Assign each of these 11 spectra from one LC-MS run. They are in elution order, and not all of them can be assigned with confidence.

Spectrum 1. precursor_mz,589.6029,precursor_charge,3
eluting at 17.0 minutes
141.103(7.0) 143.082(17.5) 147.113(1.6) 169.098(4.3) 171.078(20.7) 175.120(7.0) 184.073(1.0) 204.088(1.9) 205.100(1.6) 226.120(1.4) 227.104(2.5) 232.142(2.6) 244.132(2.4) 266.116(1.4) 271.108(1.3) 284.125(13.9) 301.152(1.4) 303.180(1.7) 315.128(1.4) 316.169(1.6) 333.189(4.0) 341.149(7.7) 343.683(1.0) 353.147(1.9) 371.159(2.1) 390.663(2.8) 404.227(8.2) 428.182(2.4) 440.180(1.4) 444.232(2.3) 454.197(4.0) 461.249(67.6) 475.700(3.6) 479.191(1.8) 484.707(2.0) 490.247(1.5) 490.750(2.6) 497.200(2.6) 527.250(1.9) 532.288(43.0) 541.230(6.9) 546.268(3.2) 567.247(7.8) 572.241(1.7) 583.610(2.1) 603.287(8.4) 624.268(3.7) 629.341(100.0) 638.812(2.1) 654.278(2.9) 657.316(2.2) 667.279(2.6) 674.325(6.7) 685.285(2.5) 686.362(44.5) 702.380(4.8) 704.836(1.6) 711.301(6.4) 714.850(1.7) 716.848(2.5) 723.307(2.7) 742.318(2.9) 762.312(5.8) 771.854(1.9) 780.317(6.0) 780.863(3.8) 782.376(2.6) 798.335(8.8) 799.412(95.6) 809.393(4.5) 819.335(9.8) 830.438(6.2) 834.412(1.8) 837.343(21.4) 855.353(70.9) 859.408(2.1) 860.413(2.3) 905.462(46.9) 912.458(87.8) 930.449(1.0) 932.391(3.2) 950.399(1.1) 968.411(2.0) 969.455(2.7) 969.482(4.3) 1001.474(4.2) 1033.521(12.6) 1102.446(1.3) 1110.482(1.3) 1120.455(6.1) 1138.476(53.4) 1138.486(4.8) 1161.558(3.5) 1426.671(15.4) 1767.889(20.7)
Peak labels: 175.120 (y1), 232.142 (y2), 333.189 (y3), 404.227 (y4), 461.249 (y5), 532.288 (y6), 629.341 (y7), 686.362 (y8), 343.683 (y8++), 799.412 (y9), 912.458 (y10), 969.482 (y11), 657.316 (y15++), 1426.671 (y16), 171.078 (b2), 284.125 (b3), 341.149 (b4), 454.197 (b5), 567.247 (b6), 624.268 (b7), 711.301 (b8), 798.335 (b9), 855.353 (b10), 968.411 (b11), 1138.476 (b13), 316.169 (y3-NH3), 782.376 (y9-NH3), 704.836 (y16-H2O++), 266.116 (b3-H2O), 780.317 (b9-H2O), 837.343 (b10-H2O), 950.399 (b11-H2O), 1120.455 (b13-H2O), 143.082 (a2), 1110.482 (a13), 583.610 (prec-H2O+++), 141.103 (internal-PA-CO), 169.098 (internal-PA), 226.120 (internal-GPA), 227.104 (internal-P(ox)P(ox)), 301.152 (internal-AGAT), 371.159 (internal-P(ox)P(ox)GS), 541.230 (internal-P(ox)GP(ox)P(ox)GS)
Potential peptides:
- GP(ox)P(ox)GP(ox)P(ox)GSSGP(ox)P(ox)GPAGATGR, probability 70%

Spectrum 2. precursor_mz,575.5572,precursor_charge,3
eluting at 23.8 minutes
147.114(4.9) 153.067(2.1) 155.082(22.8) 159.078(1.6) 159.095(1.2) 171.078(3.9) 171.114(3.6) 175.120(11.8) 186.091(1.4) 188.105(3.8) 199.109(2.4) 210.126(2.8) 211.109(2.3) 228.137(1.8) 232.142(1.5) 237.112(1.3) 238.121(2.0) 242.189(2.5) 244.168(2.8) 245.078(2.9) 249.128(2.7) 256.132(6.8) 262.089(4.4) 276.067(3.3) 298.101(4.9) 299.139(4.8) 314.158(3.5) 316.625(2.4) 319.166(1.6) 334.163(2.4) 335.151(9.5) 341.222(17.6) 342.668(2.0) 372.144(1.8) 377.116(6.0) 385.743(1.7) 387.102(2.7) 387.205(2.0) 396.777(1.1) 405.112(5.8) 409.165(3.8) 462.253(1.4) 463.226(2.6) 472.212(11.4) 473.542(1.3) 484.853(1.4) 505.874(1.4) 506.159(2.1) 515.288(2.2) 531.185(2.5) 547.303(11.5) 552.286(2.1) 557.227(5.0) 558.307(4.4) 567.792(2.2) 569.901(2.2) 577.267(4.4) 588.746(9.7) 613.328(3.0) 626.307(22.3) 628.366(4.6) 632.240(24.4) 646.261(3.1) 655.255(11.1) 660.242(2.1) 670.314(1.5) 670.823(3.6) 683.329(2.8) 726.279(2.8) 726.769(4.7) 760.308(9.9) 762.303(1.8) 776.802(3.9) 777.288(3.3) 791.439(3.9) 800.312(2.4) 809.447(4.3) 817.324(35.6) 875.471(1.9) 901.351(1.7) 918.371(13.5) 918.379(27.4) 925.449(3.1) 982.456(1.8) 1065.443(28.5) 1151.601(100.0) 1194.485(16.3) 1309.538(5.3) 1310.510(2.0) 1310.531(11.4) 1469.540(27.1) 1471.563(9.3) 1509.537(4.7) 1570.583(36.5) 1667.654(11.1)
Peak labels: 175.120 (y1), 335.151 (y2), 472.212 (y3), 632.240 (y4), 316.625 (y4++), 760.308 (y5), 817.324 (y6), 409.165 (y6++), 918.371 (y7), 1065.443 (y8), 1194.485 (y9), 655.255 (y10++), 1469.540 (y11), 1570.583 (y12), 1667.654 (y13), 155.082 (b2), 256.132 (b3), 531.185 (b5), 372.144 (y5-NH3++), 901.351 (y7-NH3), 588.746 (y9-H2O++), 646.261 (y10-H2O++), 726.769 (y11-NH3++), 776.802 (y12-H2O++), 777.288 (y12-NH3++), 238.121 (b3-H2O), 228.137 (a3), 159.078 (internal-TG), 171.114 (internal-PT-CO), 199.109 (internal-PT), 245.078 (internal-N(deam)E), 262.089 (internal-TC(cam)), 276.067 (internal-C(cam)N(deam)), 298.101 (internal-C(cam)H), 377.116 (internal-TC(cam)N(deam)), 405.112 (internal-C(cam)N(deam)E), 506.159 (internal-TC(cam)N(deam)E)
Potential peptides:
- GPTC(cam)N(deam)EFTGQC(cam)HC(cam)R, probability 99%
Molecular formula: C67H101N23O25S3 | Calculated mass: 1723.6501 Da | Cleavages seen: 13 of 13

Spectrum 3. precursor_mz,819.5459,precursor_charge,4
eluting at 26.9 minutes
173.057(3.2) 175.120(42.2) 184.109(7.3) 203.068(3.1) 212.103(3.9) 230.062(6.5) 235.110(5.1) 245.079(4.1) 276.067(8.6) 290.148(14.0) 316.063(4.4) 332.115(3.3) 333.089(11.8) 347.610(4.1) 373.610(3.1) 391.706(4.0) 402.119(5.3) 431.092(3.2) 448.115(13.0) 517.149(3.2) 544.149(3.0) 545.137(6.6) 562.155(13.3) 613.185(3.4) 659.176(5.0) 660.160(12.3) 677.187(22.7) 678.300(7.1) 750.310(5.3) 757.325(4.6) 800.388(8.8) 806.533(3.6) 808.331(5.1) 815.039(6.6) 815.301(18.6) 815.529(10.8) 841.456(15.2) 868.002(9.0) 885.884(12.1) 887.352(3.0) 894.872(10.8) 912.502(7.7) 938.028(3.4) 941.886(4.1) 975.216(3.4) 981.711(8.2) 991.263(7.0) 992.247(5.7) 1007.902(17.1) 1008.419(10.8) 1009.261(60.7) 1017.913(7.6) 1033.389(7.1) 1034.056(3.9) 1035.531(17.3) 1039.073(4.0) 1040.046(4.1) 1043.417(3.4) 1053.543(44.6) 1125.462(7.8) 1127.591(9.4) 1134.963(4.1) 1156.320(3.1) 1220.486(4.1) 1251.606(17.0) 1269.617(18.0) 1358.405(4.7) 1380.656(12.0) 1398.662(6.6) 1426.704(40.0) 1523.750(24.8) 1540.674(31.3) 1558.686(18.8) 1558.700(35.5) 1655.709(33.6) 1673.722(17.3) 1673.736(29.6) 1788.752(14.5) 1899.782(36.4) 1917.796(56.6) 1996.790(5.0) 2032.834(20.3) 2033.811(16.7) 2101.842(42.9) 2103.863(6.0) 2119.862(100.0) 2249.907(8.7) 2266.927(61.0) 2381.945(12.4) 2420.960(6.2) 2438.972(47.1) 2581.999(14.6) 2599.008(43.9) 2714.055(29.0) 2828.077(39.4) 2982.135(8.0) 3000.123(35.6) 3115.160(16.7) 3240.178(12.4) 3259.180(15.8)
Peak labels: 175.120 (y1), 290.148 (y2), 800.388 (y6), 1053.543 (y8), 1269.617 (y10), 1398.662 (y11), 1558.686 (y12), 1673.722 (y13), 1788.752 (y14), 894.872 (y14++), 1917.796 (y15), 2032.834 (y16), 2119.862 (y17), 2266.927 (y18), 2381.945 (y19), 2438.972 (y20), 2599.008 (y21), 2714.055 (y22), 2828.077 (y23), 981.711 (y24+++), 3000.123 (y25), 3115.160 (y26), 276.067 (b2), 333.089 (b3), 448.115 (b4), 562.155 (b5), 677.187 (b6), 1009.261 (b9), 1358.405 (b12), 1035.531 (y8-H2O), 1251.606 (y10-H2O), 1380.656 (y11-H2O), 1540.674 (y12-H2O), 1655.709 (y13-H2O), 1899.782 (y15-H2O), 1007.902 (y16-H2O++), 2101.842 (y17-H2O), 2249.907 (y18-NH3), 1125.462 (y18-NH3++), 2420.960 (y20-H2O), 2581.999 (y21-NH3), 2982.135 (y25-H2O), 316.063 (b3-NH3), 431.092 (b4-NH3), 544.149 (b5-H2O), 545.137 (b5-NH3), 659.176 (b6-H2O), 660.160 (b6-NH3), 991.263 (b9-H2O), 992.247 (b9-NH3), 815.301 (prec-NH3++++), 173.057 (internal-N(deam)G), 203.068 (internal-SD), 235.110 (internal-FS), 245.079 (internal-DE)
Potential peptides:
- C(cam)N(deam)GDNDC(cam)GDFSDEDDC(cam)ESEPRPPC(cam)RDR, probability 99%
Molecular formula: C123H183N41O57S4 | Calculated mass: 3274.1564 Da | Cleavages seen: 21 of 26

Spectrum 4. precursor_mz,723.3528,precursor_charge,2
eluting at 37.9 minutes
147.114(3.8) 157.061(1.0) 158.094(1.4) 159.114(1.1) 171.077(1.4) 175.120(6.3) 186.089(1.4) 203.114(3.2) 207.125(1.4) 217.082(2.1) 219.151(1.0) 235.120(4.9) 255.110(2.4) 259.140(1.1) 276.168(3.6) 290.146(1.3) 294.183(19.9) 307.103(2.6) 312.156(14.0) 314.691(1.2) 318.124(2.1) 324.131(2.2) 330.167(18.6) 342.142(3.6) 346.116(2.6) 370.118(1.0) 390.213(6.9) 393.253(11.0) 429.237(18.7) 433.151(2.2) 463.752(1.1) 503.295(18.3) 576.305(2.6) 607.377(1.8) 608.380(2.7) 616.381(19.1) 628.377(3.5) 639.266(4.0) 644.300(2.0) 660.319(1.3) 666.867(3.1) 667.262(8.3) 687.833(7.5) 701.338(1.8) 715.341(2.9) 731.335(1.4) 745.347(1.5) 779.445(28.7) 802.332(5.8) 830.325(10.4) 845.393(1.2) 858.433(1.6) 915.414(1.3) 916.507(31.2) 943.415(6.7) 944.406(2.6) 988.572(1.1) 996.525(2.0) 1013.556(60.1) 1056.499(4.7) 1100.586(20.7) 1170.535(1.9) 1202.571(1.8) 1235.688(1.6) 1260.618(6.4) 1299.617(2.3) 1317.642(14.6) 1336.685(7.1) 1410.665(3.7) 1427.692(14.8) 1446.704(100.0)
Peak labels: 175.120 (y1), 276.168 (y2), 390.213 (y3), 503.295 (y4), 616.381 (y5), 779.445 (y6), 916.507 (y7), 1013.556 (y8), 1100.586 (y9), 1260.618 (y10), 1317.642 (y11), 687.833 (y12++), 186.089 (b3), 346.116 (b4), 433.151 (b5), 667.262 (b7), 830.325 (b8), 943.415 (b9), 1056.499 (b10), 1170.535 (b11), 259.140 (y2-NH3), 996.525 (y8-NH3), 1299.617 (y11-H2O), 158.094 (a3), 318.124 (a4), 639.266 (a7), 802.332 (a8), 915.414 (a9), 207.125 (internal-PH-CO), 235.120 (internal-PH)
Potential peptides:
- AGGC(cam)SPHYILNTR, probability 99%
Molecular formula: C61H96N20O19S | Calculated mass: 1444.6881 Da | Cleavages seen: 12 of 12 | Peptide ends: one end was not made by the enzyme

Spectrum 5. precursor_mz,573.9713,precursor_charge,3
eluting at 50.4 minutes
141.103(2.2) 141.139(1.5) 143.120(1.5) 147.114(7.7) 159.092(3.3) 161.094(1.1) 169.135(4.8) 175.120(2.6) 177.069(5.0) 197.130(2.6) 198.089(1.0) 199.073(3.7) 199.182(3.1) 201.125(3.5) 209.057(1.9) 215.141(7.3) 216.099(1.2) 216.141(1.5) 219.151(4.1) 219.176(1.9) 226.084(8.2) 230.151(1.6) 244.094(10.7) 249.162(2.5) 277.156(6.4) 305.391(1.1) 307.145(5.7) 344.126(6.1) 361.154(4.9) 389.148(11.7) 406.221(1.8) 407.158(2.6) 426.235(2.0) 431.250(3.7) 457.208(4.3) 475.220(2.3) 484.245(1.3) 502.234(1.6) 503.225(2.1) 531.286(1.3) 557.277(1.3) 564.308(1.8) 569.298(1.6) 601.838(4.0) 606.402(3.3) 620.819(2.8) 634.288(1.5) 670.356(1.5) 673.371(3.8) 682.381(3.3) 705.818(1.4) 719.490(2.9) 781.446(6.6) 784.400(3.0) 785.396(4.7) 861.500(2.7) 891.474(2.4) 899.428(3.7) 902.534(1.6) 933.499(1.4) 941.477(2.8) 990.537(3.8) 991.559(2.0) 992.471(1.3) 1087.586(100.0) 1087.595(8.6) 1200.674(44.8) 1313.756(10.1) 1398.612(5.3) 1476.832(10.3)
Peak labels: 147.114 (y1), 307.145 (y2), 406.221 (y3), 861.500 (y7), 431.250 (y7++), 990.537 (y8), 1087.586 (y9), 1200.674 (y10), 1313.756 (y11), 1476.832 (y12), 244.094 (b2), 407.158 (b3), 226.084 (b2-H2O), 389.148 (b3-H2O), 502.234 (b4-H2O), 503.225 (b4-NH3), 216.099 (a2), 249.162 (internal-YL-CO), 277.156 (internal-YL), 569.298 (internal-PEAK(me)E), 682.381 (internal-PEAK(me)EI)
Potential peptides:
- ENYLLPEAK(me)EIVC(cam)K, probability 70%
- ENYLLPEAKE(me)IVC(cam)K, probability 15%
The peaks do not settle the modification site.

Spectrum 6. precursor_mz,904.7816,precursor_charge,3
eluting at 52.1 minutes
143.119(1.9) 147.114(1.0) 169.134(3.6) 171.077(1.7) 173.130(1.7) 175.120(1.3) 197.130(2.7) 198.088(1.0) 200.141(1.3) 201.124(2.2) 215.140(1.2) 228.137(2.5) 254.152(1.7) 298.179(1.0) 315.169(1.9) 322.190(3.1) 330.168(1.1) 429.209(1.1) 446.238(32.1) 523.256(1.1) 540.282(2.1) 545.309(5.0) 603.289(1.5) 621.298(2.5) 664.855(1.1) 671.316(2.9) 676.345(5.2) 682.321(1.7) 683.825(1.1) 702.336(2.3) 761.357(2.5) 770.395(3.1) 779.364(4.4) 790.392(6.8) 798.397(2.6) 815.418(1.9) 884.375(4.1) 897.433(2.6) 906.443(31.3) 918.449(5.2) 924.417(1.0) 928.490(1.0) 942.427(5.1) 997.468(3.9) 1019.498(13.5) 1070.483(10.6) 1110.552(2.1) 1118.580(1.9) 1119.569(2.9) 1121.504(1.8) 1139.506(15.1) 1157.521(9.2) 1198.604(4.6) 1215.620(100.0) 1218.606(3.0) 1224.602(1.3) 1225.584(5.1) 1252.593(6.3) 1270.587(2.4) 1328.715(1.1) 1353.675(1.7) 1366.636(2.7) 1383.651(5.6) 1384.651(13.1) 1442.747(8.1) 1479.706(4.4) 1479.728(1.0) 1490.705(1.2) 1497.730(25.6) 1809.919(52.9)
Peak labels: 175.120 (y1), 446.238 (y4), 545.309 (y5), 676.345 (y6), 790.392 (y7), 918.449 (y8), 1019.498 (y9), 1118.580 (y10), 1215.620 (y11), 1328.715 (y12), 664.855 (y12++), 1442.747 (y13), 621.298 (b5), 779.364 (b7), 942.427 (b8), 1070.483 (b9), 1157.521 (b10), 1270.587 (b11), 1384.651 (b12), 1497.730 (b13), 429.209 (y4-NH3), 330.168 (y6-NH3++), 1198.604 (y11-NH3), 254.152 (b2-H2O), 603.289 (b5-H2O), 761.357 (b7-H2O), 924.417 (b8-H2O), 1139.506 (b10-H2O), 1252.593 (b11-H2O), 1366.636 (b12-H2O), 683.825 (b12-H2O++), 1479.706 (b13-H2O), 169.134 (internal-PV-CO), 173.130 (internal-SI-CO), 197.130 (internal-PV), 200.141 (internal-IN-CO), 201.124 (internal-SI), 228.137 (internal-IN), 298.179 (internal-PVT), 315.169 (internal-SIN), 540.282 (internal-PVTQN)
Potential peptides:
- EK(me)FSDASYQSINIPVTQNMVPSSR, probability 70%
- E(me)KFSDASYQSINIPVTQNMVPSSR, probability 15%
The peaks do not settle the modification site.

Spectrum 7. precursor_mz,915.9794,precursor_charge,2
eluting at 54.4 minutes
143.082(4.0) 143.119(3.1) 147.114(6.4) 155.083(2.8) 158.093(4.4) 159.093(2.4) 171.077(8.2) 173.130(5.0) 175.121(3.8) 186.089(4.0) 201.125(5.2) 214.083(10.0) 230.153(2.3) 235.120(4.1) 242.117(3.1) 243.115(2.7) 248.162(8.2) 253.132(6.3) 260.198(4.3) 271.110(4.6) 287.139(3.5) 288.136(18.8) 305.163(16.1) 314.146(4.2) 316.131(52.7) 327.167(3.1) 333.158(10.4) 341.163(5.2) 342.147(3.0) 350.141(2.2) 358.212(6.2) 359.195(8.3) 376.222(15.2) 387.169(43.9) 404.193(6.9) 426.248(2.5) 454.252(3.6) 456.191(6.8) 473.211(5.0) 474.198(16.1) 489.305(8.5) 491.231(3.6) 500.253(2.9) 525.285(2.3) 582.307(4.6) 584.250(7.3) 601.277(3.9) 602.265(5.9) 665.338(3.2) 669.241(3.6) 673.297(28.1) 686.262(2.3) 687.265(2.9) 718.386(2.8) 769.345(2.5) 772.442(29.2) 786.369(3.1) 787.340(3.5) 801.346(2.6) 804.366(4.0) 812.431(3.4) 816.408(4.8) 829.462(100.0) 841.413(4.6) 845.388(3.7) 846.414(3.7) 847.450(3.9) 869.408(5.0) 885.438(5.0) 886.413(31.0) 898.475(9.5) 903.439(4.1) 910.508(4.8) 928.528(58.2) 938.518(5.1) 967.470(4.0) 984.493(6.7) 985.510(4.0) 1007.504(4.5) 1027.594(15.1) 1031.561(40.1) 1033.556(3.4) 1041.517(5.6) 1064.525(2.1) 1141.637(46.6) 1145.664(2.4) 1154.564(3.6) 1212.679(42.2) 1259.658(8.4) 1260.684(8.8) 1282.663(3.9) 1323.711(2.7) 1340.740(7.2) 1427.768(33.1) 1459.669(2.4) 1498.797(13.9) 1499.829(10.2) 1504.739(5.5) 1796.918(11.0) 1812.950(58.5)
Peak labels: 147.114 (y1), 248.162 (y2), 376.222 (y3), 489.305 (y4), 772.442 (y6), 829.462 (y7), 928.528 (y8), 1027.594 (y9), 1141.637 (y10), 1212.679 (y11), 1340.740 (y12), 1427.768 (y13), 1498.797 (y14), 186.089 (b1), 333.158 (b2), 404.193 (b3), 491.231 (b4), 804.366 (b7), 903.439 (b8), 230.153 (y2-H2O), 358.212 (y3-H2O), 359.195 (y3-NH3), 812.431 (y7-NH3), 910.508 (y8-H2O), 1323.711 (y12-NH3), 316.131 (b2-NH3), 387.169 (b3-NH3), 473.211 (b4-H2O), 474.198 (b4-NH3), 601.277 (b5-H2O), 602.265 (b5-NH3), 673.297 (b6-NH3), 786.369 (b7-H2O), 787.340 (b7-NH3), 885.438 (b8-H2O), 886.413 (b8-NH3), 984.493 (b9-H2O), 1041.517 (b10-H2O), 158.093 (a1), 305.163 (a2), 155.083 (internal-GP), 287.139 (internal-ASQ), 314.146 (internal-QAN), 341.163 (internal-GPW), 525.285 (internal-PWIQ), 159.093 (immonium W)
Potential peptides:
- (cam)-QFASQANVVGPWIQTK, probability 30%

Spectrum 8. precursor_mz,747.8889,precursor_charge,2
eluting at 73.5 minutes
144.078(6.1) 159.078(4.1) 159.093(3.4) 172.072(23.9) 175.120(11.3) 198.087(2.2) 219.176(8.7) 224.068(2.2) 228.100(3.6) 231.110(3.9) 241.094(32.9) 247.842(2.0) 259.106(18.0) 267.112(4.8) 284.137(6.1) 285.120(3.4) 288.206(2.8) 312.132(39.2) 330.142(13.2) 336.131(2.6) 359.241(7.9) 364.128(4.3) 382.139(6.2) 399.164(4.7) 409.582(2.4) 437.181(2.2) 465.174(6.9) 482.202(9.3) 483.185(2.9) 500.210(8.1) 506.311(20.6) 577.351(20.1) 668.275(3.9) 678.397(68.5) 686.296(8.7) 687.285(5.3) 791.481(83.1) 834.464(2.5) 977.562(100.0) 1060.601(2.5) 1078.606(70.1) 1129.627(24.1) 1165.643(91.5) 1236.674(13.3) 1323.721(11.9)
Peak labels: 175.120 (y1), 288.206 (y2), 359.241 (y3), 506.311 (y4), 577.351 (y5), 678.397 (y6), 791.481 (y7), 977.562 (y8), 1078.606 (y9), 1165.643 (y10), 1236.674 (y11), 1323.721 (y12), 172.072 (b2), 259.106 (b3), 330.142 (b4), 1060.601 (y9-H2O), 241.094 (b3-H2O), 312.132 (b4-H2O), 399.164 (b5-H2O), 500.210 (b6-H2O), 686.296 (b7-H2O), 144.078 (a2), 231.110 (a3), 159.078 (internal-SA), 159.093 (immonium W)
Potential peptides:
- (cam)-GGSASTWLTAFALR, probability 70%

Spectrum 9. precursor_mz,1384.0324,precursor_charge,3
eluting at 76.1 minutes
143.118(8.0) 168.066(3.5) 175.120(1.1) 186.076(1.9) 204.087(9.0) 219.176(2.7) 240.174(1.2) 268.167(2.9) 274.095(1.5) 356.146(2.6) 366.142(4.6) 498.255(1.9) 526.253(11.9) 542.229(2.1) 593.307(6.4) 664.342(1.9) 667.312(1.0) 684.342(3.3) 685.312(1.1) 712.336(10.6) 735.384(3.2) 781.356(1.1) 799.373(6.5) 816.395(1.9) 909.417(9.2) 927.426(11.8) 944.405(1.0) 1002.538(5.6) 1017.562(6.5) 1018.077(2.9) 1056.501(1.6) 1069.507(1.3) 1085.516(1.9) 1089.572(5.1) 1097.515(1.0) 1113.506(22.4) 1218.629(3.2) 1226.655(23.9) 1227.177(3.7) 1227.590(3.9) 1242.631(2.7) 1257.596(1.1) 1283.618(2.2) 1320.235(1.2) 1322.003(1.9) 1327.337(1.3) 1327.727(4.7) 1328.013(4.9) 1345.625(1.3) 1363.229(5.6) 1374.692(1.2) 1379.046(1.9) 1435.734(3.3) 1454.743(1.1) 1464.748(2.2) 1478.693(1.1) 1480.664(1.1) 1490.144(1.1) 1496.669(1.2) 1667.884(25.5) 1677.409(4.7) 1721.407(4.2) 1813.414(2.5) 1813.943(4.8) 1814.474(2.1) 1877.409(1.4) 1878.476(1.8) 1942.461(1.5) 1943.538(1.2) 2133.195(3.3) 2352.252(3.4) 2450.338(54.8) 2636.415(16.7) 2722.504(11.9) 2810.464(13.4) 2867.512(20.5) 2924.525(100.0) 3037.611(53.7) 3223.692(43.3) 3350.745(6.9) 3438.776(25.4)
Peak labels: 175.120 (y1), 593.307 (y5), 664.342 (y6), 735.384 (y7), 1002.538 (y10), 1089.572 (y11), 1218.629 (y12), 1667.884 (y17), 1017.562 (y20++), 2133.195 (y21), 2450.338 (y24), 2636.415 (y25), 2810.464 (y27), 2867.512 (y28), 2924.525 (y29), 3037.611 (y30), 3223.692 (y31), 3438.776 (y33), 1327.337 (y37+++), 268.167 (b2), 526.253 (b4), 712.336 (b5), 799.373 (b6), 927.426 (b7), 1113.506 (b8), 1283.618 (b10), 1374.692 (b24++), 781.356 (b6-H2O), 909.417 (b7-H2O), 143.118 (a1), 240.174 (a2), 498.255 (a4), 684.342 (a5), 1085.516 (a8), 356.146 (internal-PEE), 542.229 (internal-PEEW)
Potential peptides:
- (cam)-LPEEWSQWLGGSSWPGYVRPLPPAAIESPAVAAPAYSR, probability 75%

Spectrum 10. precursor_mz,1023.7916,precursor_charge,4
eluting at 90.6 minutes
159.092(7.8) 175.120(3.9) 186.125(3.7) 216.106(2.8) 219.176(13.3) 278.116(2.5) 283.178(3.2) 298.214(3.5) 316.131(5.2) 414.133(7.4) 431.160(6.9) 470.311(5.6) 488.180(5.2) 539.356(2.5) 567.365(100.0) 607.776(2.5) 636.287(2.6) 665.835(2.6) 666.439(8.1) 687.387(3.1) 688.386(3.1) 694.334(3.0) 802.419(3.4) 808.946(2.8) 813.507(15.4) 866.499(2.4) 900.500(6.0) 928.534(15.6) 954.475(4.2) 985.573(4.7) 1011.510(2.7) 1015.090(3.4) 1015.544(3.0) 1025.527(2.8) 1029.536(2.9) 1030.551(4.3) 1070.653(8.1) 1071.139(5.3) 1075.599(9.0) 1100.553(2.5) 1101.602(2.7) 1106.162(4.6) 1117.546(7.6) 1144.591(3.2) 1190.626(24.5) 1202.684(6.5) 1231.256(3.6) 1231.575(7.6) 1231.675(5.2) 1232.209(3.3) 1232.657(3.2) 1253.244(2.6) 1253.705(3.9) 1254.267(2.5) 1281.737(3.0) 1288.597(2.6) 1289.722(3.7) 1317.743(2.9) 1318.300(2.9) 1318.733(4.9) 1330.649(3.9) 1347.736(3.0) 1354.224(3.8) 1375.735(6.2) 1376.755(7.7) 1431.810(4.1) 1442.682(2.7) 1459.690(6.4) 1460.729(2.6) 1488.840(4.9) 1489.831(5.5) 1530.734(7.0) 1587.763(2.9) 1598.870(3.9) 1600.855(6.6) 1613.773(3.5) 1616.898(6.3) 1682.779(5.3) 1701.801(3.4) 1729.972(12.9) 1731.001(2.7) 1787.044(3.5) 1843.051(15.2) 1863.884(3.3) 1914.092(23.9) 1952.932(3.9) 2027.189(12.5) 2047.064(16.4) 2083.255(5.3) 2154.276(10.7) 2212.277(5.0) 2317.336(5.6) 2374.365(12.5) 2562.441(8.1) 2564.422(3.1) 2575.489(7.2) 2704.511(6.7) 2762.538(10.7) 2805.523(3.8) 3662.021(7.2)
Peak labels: 175.120 (y1), 470.311 (y4), 567.365 (y5), 666.439 (y6), 813.507 (y7), 928.534 (y8), 1075.599 (y9), 1190.626 (y10), 1375.735 (y11), 688.386 (y11++), 1488.840 (y12), 1616.898 (y13), 808.946 (y13++), 1729.972 (y14), 1843.051 (y15), 1914.092 (y16), 2027.189 (y17), 1070.653 (y18++), 1106.162 (y19++), 2374.365 (y20), 2562.441 (y22), 1281.737 (y22++), 2762.538 (y24), 3662.021 (y32), 316.131 (b2), 431.160 (b3), 954.475 (b8), 1117.546 (b9), 1231.575 (b10), 1330.649 (b11), 665.835 (b11++), 1459.690 (b12), 1530.734 (b13), 1952.932 (b17), 1598.870 (y13-H2O), 607.776 (b10-NH3++), 1442.682 (b12-NH3), 1613.773 (b14-H2O), 1701.801 (b15-NH3), 1863.884 (b16-H2O), 186.125 (internal-GK), 278.116 (internal-YN), 283.178 (internal-PGK), 298.214 (internal-ALL), 687.387 (internal-PGKQLY), 159.092 (immonium W), 1489.831 (y12 isotope)
Potential peptides:
- WEDPGKQLYNVEATSYALLALLQLK(cam)DFDFVPPVVR, probability 75%

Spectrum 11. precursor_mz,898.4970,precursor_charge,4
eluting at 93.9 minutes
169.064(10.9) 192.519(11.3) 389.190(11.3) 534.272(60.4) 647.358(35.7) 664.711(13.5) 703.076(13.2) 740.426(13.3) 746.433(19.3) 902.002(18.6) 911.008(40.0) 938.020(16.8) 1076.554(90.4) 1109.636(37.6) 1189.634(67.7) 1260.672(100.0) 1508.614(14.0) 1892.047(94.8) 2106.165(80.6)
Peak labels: 534.272 (y5), 647.358 (y6), 746.433 (y7), 1076.554 (y10), 1260.672 (y12), 1189.634 (b11), 911.008 (b16++), 1892.047 (b17), 1109.636 (b20++), 902.002 (b16-H2O++), 938.020 (b17-NH3++)
Potential peptides:
- APSTWLTAYVVK(cam)VFSLAVNLIAIDSQVLC(cam)GAVK, probability 20%
- (cam)-APSTWLTAYVVKVFSLAVNLIAIDSQVLC(cam)GAVK, probability 10%
The peaks do not settle the modification site.

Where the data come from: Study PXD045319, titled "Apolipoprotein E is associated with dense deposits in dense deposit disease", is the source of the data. Species of origin: Homo sapiens. Experimental condition: material: laser-microdissected glomeruli (FFPE kidney biopsy); clinical group: dense deposit disease. Digestion protease: trypsin.